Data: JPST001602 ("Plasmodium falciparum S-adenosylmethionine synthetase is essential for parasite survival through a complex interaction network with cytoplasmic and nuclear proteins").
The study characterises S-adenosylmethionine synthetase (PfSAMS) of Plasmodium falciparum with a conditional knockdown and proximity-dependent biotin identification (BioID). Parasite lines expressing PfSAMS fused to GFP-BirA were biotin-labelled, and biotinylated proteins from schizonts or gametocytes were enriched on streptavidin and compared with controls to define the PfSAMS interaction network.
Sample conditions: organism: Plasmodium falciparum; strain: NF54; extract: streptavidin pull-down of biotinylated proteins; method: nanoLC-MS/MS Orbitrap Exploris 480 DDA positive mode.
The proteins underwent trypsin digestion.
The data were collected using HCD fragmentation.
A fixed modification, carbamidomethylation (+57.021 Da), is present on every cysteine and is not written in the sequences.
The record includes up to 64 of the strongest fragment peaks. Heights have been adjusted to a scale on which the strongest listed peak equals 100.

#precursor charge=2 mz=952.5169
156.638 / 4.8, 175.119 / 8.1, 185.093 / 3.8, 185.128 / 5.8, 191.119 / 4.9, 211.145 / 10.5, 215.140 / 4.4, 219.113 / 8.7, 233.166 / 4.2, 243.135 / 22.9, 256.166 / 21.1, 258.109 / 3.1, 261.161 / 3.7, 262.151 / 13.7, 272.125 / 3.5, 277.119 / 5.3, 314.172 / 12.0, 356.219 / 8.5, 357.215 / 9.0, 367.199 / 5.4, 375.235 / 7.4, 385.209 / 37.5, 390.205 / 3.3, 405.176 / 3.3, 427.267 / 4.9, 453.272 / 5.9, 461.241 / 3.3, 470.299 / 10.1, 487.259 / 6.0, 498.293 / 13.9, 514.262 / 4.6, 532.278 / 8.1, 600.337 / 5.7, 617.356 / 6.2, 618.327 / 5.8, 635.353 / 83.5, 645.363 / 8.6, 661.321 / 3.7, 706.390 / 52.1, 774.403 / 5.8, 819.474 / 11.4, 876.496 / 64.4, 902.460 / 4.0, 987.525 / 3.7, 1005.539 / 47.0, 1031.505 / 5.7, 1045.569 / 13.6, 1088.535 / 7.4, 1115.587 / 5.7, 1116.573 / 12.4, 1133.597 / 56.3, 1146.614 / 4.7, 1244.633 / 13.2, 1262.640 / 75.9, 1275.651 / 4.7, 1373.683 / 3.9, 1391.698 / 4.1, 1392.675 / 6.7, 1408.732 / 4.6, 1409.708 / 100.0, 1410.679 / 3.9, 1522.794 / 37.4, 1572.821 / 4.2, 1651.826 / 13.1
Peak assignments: [(1045.569, "y9"), (1146.614, "y10 +T"), (1275.651, "y11 +E"), (1572.821, "y14 +PSI"), (219.113, "b2 +AF"), (357.215, "y3-NH3"), (191.119, "a2")]
Leading candidate: AFLPSIETPGFIQENLK
Confidence in the match: weak